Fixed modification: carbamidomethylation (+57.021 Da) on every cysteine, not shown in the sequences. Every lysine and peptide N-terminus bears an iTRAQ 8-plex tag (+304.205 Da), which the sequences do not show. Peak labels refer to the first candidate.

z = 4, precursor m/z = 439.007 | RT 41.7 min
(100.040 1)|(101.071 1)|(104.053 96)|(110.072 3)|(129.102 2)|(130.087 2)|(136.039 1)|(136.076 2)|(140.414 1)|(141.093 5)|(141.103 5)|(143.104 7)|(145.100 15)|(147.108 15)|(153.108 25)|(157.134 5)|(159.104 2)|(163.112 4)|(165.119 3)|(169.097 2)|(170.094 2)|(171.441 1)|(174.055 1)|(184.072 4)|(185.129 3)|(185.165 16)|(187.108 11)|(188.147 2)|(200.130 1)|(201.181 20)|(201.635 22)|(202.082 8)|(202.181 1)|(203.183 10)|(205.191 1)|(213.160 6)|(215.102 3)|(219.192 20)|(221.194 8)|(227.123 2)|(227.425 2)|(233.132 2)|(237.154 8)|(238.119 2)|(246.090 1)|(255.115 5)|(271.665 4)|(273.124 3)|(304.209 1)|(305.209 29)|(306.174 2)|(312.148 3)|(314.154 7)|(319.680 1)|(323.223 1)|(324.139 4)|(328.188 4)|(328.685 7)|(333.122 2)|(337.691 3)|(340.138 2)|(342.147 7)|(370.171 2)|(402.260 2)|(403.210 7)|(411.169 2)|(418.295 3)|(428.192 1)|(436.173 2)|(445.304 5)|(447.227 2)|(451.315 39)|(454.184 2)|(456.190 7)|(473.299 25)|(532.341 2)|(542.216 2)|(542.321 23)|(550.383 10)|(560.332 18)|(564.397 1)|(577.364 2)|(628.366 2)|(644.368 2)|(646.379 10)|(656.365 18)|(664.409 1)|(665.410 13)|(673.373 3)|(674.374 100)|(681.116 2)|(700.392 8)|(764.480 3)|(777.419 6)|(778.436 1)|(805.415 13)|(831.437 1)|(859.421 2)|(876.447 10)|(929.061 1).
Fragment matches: 451.315 = y1, 550.383 = y2, 665.410 = y3, 764.480 = y4, 402.260 = b1, 473.299 = b2, 560.332 = b3, 674.374 = b4, 805.415 = b5, 876.447 = b6, 542.321 = b3-H2O, 656.365 = b4-H2O, 859.421 = b6-NH3, 445.304 = a2, 532.341 = a3, 646.379 = a4, 777.419 = a5, 157.134 = internal AI-CO, 184.072 = internal SN-H2O, 185.129 = internal AI, 185.165 = internal IV-CO, 187.108 = internal VD-CO, 202.082 = internal SN, 213.160 = internal IV, 215.102 = internal VD, 246.090 = internal NM, 333.122 = internal SNM, 104.053 = Imm-M, 305.209 = tag ion
Top hit: PASNMAIVDVK, 99%
PTMs: only the fixed ones
Chemical formula: C63[13C]14H133N19[15N]2O22S
Precursor neutral mass: 1751.999 Da

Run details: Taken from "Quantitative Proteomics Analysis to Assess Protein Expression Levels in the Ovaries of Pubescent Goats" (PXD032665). The sample is from Capra hircus. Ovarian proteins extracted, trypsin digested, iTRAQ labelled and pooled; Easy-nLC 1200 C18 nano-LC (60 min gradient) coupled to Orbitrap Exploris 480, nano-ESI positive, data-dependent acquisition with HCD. Sample details: strain: Anhui white goat; material: ovary; itraq mix: prepubertal and pubertal ovaries. Digestion of the proteins employed trypsin.